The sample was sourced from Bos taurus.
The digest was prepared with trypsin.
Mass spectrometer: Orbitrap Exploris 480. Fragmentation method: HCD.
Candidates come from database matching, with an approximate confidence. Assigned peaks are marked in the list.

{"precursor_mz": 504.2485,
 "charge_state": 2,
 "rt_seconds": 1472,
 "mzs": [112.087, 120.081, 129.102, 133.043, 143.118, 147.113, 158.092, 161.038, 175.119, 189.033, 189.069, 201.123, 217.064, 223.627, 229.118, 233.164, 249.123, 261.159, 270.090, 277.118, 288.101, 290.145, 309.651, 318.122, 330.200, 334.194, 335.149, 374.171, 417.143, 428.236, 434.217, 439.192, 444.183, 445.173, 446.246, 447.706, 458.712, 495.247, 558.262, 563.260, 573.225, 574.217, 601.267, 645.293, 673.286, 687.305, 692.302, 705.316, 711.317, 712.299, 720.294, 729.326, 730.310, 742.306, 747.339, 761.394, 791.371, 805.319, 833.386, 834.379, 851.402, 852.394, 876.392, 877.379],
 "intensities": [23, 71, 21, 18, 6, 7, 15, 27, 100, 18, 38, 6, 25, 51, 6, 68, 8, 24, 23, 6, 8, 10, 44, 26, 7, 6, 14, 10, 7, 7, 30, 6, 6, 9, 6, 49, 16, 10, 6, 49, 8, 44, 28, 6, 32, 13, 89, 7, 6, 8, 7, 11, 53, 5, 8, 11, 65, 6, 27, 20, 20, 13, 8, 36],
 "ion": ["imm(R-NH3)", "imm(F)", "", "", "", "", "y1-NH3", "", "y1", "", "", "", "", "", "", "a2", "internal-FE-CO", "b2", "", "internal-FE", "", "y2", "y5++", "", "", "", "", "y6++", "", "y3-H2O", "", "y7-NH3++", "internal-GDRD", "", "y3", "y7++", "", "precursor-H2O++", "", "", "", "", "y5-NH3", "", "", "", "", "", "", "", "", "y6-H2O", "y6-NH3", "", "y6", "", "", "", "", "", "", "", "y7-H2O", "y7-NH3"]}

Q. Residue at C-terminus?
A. Arginine (R).

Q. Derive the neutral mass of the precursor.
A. 1006.482 Da; that is (m/z − 1.00728) times 2.

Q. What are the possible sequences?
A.
1) LFEGDRDR - near certain

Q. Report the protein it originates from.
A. Glucose-6-phosphate isomerase (GPI, Q3ZBD7), residues 29 to 36.

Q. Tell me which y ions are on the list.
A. y1, y2, y3, y5, y6 and y7.